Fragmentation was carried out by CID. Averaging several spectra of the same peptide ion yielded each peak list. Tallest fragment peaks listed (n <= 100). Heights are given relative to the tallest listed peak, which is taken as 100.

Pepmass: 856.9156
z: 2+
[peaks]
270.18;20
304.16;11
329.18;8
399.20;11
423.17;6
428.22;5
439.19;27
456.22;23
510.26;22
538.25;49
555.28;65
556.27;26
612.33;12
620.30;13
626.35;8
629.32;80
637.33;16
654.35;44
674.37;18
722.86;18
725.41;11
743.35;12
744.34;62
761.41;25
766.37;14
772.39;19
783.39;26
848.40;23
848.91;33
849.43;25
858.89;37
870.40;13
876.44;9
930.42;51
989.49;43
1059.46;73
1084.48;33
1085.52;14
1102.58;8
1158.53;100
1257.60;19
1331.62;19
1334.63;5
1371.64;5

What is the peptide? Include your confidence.
VGANNVVEWDPEVER
Posterior probability: 99%
Competing matches: none close

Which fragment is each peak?
304.16 y2, 399.20 internal-ANNV, 428.22 a5, 439.19 b5-NH3, 456.22 b5, 538.25 b6-NH3, 555.28 b6, 620.30 y10-H2O²⁺, 626.35 a7, 629.32 y5, 637.33 b7-NH3, 654.35 b7, 743.35 y12²⁺, 744.34 y6, 766.37 b8-NH3, 783.39 b8, 848.40 parent-NH3²⁺, 848.91 parent-NH3²⁺+i, 930.42 y7, 1059.46 y8, 1084.48 b10, 1158.53 y9, 1257.60 y10, 1371.64 y11

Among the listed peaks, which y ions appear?
y2, y5, y6, y7, y8, y9, y10, y11 and y12.

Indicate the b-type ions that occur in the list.
b5, b6, b7, b8 and b10.